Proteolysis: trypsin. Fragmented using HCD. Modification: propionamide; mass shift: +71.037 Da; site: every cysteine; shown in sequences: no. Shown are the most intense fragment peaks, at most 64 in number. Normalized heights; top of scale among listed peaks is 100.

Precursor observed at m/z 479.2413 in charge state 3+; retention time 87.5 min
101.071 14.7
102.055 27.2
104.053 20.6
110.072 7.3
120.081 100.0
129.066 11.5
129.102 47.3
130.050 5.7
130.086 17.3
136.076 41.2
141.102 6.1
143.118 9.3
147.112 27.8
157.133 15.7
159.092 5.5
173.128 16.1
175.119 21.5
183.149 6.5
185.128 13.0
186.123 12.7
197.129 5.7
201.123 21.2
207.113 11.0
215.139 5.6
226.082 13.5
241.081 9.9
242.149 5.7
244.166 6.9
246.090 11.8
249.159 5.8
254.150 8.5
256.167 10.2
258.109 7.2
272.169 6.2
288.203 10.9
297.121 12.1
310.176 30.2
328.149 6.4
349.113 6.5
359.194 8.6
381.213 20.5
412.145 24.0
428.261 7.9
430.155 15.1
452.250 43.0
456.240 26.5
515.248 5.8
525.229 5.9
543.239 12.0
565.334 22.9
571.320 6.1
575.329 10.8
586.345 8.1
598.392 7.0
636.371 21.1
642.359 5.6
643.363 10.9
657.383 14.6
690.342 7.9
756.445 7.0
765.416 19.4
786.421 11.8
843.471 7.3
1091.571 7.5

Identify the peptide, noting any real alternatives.
MNVGTFEAWRPK (98%)

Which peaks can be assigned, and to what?
ion	m/z
immonium E	102.055
immonium M	104.053
immonium F	120.081
y1-H2O	129.102
y1-NH3	130.086
y1	147.112
immonium W	159.092
y2	244.166
b2	246.090
y4	586.345
y5	657.383
y6	786.421
y9	1091.571

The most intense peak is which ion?
The ion observed at m/z 120.081 is immonium F. It represents the immonium ion of phenylalanine.

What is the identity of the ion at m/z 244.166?
The annotation at m/z 244.166 is y2, which stands for the last 2 residues (PK), charge 1+.

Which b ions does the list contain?
b2.

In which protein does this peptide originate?
RRM domain-containing protein (PANT1444_LOCUS3786, A0A7S0E5N5, Phaeocystis antarctica), residues 150 to 161.